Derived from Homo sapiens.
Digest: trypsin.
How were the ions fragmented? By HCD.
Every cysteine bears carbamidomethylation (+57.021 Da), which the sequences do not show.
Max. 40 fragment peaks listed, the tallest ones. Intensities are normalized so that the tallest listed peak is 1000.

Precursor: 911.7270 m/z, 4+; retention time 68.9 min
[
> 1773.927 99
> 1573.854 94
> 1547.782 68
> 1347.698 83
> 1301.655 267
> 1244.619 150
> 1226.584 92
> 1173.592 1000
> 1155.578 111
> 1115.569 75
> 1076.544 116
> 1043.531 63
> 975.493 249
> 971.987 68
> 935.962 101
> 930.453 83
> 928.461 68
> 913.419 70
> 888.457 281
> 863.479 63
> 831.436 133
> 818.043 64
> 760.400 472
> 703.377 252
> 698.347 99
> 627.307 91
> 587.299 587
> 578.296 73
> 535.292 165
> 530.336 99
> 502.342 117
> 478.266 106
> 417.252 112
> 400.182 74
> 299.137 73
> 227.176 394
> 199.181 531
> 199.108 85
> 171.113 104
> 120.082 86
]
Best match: LIVGFPTYGHNFILSNPSNTGIGAPTSGAGPAGPYAK [fairly high, 90%]
Modified residues: none; Calculated mass: 3642.8471 Da; Precursor error: +8.7 ppm; Protein: Acidic mammalian chitinase (CHIA, Q9BZP6); Protein positions: 260-296; Observed mass: 3642.879 Da; Order not fixed by the main ion series: V3-F5, P6-N16, P17-G21, P31-A32, P34-K37
Explained peaks:
120.08 imm(F)
171.11 int. GI
199.11 int. PT
199.18 a2
227.18 b2
299.14 int. SNP
400.18 int. PSNT
417.25 int. IVGF
478.27 y4
502.34 a5
530.34 b5
535.29 y5
578.30 y13-H2O^2+
587.30 y13^2+
703.38 y7
760.40 y8
831.44 y9
888.46 y10
935.96 y21^2+
975.49 y11
1076.54 y12
1115.57 b21^2+
1155.58 y13-H2O
1173.59 y13
1244.62 y14
1301.66 y15
1773.93 b16